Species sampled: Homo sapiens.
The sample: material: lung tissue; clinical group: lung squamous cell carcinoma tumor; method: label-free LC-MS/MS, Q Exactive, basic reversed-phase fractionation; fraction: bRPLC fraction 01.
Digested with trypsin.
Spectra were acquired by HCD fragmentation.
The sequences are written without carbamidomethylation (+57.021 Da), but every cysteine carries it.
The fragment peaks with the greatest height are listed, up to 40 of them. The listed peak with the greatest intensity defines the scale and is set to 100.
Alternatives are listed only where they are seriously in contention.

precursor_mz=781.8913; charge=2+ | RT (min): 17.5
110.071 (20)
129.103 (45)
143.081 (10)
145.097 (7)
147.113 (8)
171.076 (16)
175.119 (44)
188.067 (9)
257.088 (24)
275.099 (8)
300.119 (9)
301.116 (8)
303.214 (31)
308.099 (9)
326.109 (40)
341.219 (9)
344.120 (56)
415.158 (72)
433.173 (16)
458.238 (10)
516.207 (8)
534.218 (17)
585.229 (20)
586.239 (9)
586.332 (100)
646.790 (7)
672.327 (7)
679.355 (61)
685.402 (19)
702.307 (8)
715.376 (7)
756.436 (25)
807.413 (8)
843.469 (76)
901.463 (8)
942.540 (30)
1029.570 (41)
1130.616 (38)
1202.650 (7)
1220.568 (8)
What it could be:
1. (carb)-GSSSATSVSAVPADRK | very high, 99%
Chemical formula: C62H107N21O26 | Monoisotopic mass: 1561.7696 Da | Backbone bonds with an ion: 11 of 15 | Source protein: Zinc finger protein 185 (ZNF185, O15231) | Protein positions: 372-387 | Observed mass: 1561.768 Da
Fragment annotation:
y1-H2O: 129.103
y1: 147.113
b2: 188.067
b3-H2O: 257.088
b3: 275.099
y2: 303.214
b4-H2O: 344.120
b5-H2O: 415.158
b5: 433.173
b6-H2O: 516.207
b6: 534.218
y5: 586.332
y14-H2O++: 679.355
y6: 685.402
b8-H2O: 702.307
y7: 756.436
y8: 843.469
y9: 942.540
y10: 1029.570
y11: 1130.616